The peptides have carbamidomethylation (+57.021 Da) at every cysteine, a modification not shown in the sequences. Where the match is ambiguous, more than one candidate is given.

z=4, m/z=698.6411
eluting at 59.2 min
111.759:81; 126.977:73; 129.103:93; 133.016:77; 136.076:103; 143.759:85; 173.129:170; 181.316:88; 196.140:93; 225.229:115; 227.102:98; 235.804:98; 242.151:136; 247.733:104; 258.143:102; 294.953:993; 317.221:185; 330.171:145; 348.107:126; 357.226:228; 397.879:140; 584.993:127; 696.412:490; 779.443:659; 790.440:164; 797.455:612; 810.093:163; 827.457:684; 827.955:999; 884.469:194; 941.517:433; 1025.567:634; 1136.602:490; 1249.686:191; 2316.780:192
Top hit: SIRLPETIDLGALYLSMKDTEKGIK (confidence 0.90)
Calculated monoisotopic mass: 2790.5201 Da
Share of listed intensity explained: 70%
Bond coverage: 10 of 24
Species: Homo sapiens
Residues whose order the peaks leave open: S1-R3, L4-E6, G11-Y14, S16-K18, D19-K22, G23-K25
Matched peaks:
317.221	y3+
790.440	y7+
1136.602	y10+
1249.686	y11+
827.457	y15++
941.517	y17++
357.226	b3+
696.412	b6+
797.455	b7+
1025.567	b9+
129.103	y1-H2O+
779.443	b7-H2O+
173.129	a2+
227.102	int(PE)
242.151	int(LGA)
330.171	int(TID)
136.076	immonium Y
827.955	y15++ isotope

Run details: organism=Homo sapiens. Cleaved with trypsin. MS/MS fragmentation: HCD.